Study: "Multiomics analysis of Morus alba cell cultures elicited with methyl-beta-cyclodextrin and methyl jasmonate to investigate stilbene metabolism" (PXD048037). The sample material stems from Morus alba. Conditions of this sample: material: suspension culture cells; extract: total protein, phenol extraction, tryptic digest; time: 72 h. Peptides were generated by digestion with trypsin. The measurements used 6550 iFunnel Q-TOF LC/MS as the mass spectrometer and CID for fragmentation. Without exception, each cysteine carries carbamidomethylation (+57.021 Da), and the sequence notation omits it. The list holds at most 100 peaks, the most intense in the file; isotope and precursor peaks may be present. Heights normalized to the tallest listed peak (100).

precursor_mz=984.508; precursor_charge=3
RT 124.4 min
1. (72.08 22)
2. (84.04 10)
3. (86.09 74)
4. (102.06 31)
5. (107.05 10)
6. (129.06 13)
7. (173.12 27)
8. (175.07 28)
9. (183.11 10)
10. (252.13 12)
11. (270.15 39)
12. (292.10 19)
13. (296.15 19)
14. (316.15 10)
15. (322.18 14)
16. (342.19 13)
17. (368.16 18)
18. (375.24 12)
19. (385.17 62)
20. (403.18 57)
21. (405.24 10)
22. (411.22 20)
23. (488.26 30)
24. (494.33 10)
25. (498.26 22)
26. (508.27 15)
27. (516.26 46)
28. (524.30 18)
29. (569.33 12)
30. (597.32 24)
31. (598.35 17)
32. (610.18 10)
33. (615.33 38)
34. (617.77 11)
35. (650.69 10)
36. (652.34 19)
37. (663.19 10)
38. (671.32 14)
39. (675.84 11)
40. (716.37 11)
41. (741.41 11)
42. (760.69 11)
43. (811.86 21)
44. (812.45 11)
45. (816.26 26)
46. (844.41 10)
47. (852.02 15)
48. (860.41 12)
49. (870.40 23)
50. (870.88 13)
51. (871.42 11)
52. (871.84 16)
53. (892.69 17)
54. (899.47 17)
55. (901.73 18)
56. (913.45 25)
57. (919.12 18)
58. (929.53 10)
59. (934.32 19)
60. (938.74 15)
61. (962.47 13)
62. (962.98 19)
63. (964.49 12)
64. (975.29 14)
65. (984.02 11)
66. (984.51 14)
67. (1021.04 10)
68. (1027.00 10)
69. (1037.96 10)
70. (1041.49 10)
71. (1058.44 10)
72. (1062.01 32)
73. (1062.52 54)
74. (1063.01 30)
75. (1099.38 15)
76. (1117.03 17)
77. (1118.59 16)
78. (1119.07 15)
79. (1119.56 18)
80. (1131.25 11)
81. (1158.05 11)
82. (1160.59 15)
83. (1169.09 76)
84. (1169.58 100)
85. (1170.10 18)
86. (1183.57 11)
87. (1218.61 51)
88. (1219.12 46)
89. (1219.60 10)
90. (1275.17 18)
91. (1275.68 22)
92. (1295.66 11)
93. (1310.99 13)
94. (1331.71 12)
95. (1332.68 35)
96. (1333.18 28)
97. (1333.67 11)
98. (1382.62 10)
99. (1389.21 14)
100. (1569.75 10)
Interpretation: SSLDLVTIAQALHWFDLQNFYDQVK, 0.99
Modified residues: none
Molecular formula: C137H203N33O40
Theoretical neutral mass: 2950.4865 Da
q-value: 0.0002
Order taken from the database: A9-Q10, A11-L12, H13-D16, N19-F20, Y21-K25
Identified fragments:
1169.58,y_19++ isotope
1169.09,y_19++
86.09,immonium L/I
385.17,b_4-H2O
403.18,b_4
1062.52,y_17++ isotope
1218.61,y_20++
1219.12,y_20++ isotope
516.26,b_5
270.15,b_3-H2O
615.33,b_6
1332.68,y_22++
1062.01,y_17++
1333.18,y_22++ isotope
175.07,b_2
913.45,y_7
597.32,b_6-H2O
870.40,y_13++
72.08,immonium V
1275.68,y_21++ isotope
498.26,b_5-H2O
652.34,y_5
1275.17,y_21++
899.47,b_16++
1160.59,y_19-NH3++
508.27,internal ALHW
1389.21,y_23++
962.47,y_15++
1331.71,b_13-H2O
716.37,b_7
1333.67,y_22++ 2nd isotope
316.15,internal SLD
1041.49,y_8